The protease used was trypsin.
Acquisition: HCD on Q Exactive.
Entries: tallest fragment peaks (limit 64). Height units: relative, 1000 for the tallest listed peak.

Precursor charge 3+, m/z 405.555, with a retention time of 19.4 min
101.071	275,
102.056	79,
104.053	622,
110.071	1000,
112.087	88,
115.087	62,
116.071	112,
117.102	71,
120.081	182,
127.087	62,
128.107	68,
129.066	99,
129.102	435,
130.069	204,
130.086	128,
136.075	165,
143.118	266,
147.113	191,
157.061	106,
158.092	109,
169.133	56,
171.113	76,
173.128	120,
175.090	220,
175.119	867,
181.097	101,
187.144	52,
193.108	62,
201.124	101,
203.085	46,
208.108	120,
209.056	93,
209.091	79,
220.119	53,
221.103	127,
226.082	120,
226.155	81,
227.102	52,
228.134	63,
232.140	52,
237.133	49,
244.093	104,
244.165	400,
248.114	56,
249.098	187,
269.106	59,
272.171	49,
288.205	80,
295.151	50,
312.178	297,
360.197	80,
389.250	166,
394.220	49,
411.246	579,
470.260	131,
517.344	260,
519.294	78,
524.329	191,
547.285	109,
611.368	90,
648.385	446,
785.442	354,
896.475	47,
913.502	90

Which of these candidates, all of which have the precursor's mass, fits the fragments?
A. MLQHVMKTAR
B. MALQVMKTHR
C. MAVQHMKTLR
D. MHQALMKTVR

Select C (MAVQHMKTLR). In terms of matched b and y ions, the counts are 1 for A, 3 for B, 8 for C and 2 for D.

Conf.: secure, 99%
Identified fragments: immonium H at 110.071, y1 at 175.119, immonium M at 104.053, y5 at 648.385, y6 at 785.442, immonium Q at 101.071, y4 at 517.344, a2 at 175.090, y3 at 389.250, y1-NH3 at 158.092, y7 at 913.502, immonium R-NH3 at 112.087, y2 at 288.205, y7-NH3 at 896.475, b2 at 203.085